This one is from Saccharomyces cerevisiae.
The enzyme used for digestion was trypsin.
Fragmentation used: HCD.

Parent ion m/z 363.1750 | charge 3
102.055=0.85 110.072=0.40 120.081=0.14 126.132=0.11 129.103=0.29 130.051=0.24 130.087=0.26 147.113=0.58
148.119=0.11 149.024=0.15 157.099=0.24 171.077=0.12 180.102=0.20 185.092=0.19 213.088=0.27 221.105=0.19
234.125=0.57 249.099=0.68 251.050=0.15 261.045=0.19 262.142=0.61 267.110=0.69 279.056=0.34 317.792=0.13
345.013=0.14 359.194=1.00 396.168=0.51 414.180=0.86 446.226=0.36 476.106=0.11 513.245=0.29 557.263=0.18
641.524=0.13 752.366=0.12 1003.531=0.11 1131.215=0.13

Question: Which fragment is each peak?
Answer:
102.055,a(1)
110.072,immonium H
120.081,immonium F
129.103,y(1)-H2O
130.087,y(1)-NH3
147.113,y(1)
157.099,int. SP-CO
180.102,y(3)++
185.092,int. SP
213.088,int. PD
249.099,b(2)-H2O
262.142,y(2)
267.110,b(2)
359.194,y(3)
396.168,b(3)-H2O
414.180,b(3)
446.226,y(4)
513.245,b(4)
557.263,y(5)-H2O

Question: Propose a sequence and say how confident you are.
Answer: EHFVESPDK, probability 0.99

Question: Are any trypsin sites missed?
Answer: There are none.

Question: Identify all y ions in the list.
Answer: y1, y2, y3 and y4.

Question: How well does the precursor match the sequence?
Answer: The mass error is +4.6 ppm, as the calculated m/z is 363.1733.

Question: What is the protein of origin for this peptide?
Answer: Probable 2-methylcitrate dehydratase (PDH1, Q12428), residues 480 to 488.